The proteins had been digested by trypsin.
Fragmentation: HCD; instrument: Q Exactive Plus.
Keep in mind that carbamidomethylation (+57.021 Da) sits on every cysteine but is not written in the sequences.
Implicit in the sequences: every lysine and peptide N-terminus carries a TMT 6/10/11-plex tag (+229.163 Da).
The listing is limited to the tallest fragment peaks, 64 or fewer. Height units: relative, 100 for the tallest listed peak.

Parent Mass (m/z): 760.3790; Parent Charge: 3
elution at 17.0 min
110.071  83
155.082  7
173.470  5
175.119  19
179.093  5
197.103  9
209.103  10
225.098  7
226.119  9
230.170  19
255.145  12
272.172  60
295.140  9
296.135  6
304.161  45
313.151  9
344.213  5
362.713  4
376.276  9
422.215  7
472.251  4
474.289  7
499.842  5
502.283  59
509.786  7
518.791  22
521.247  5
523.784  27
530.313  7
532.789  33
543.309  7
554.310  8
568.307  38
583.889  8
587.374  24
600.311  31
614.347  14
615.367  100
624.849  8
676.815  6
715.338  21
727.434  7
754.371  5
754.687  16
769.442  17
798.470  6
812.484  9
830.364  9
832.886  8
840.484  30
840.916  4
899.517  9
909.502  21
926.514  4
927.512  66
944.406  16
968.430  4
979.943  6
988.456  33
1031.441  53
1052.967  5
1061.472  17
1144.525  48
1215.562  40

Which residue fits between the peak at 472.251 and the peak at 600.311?
The peaks are 128.060 apart, matching glutamine (Q) with residue mass 128.059.

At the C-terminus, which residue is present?
It is arginine (R).

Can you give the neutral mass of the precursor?
Result 2278.115 Da; calc: (m/z − 1.00728) × 3.

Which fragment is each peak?
175.119 y1+ +R; 272.172 y2+ +P; 472.251 y4+ +AE; 600.311 y5+ +Q; 715.338 y6+ +D; 830.364 y7+ +D; 944.406 y8+ +N; 1031.441 y9+ +S; 1144.525 y10+ +L; 1215.562 y11+ +A; 676.815 y12++ +H; 832.886 y16++; 502.283 b3+ +SGQ; 615.367 b4+ +I; 769.442 b6+ +PG; 840.484 b7+ +A; 927.512 b8+ +S; 532.789 b9++ +H; 568.307 b10++ +A; 624.849 b11++ +L; 255.145 y2-NH3+; 909.502 b8-H2O+; 523.784 b9-H2O++; 474.289 a3+; 587.374 a4+; 812.484 a7+; 899.517 a8+; 754.371 precursor-H2O+++; 155.082 internal-PG; 197.103 internal-SH-CO; 209.103 internal-HA; 225.098 internal-SH; 226.119 internal-PGA; 296.135 internal-ASH; 313.151 internal-PGAS; 521.247 internal-PGASHA; 110.071 immonium H; 230.170 intact tag

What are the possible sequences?
1) SGQIPGASHALSNDDQAEPR - 99%

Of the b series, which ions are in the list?
b3, b4, b6, b7, b8, b9, b10 and b11.